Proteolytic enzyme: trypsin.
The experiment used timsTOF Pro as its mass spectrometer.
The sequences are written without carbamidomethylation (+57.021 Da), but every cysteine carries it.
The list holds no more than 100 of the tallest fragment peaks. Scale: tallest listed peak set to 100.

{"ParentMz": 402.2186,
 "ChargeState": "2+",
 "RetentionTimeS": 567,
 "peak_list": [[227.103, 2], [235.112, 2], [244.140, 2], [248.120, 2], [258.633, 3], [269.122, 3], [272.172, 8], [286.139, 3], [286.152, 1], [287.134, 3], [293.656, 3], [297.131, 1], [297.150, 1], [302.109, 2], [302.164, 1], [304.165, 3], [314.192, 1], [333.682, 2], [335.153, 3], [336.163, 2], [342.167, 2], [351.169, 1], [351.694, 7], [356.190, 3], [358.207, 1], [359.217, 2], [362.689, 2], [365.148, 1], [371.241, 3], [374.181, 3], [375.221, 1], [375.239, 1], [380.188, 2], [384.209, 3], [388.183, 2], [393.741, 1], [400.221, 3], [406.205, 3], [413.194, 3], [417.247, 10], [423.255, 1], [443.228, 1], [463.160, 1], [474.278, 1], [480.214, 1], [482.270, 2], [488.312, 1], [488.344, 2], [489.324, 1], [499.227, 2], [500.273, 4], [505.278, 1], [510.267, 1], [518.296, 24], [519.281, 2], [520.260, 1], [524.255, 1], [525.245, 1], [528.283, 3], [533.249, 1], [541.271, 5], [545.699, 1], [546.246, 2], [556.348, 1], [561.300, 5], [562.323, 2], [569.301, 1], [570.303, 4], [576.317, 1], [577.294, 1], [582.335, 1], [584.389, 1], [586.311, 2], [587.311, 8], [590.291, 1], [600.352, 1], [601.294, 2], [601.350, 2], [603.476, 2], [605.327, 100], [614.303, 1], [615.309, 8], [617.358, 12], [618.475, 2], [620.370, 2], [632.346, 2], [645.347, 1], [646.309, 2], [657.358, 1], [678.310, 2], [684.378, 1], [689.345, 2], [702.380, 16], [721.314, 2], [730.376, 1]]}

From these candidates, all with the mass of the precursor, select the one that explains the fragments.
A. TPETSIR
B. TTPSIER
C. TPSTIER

C, that is, TPSTIER.

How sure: almost certain
Ions assigned:
m/z 605.327: y_5
m/z 518.296: y_4
m/z 702.380: y_6
m/z 417.247: y_3
m/z 587.311: y_5-H2O
m/z 351.694: y_6 2+
m/z 500.273: b_5
m/z 286.139: b_3
m/z 400.221: y_3-NH3
m/z 304.165: y_2
m/z 287.134: y_2-NH3
m/z 286.152: y_2-H2O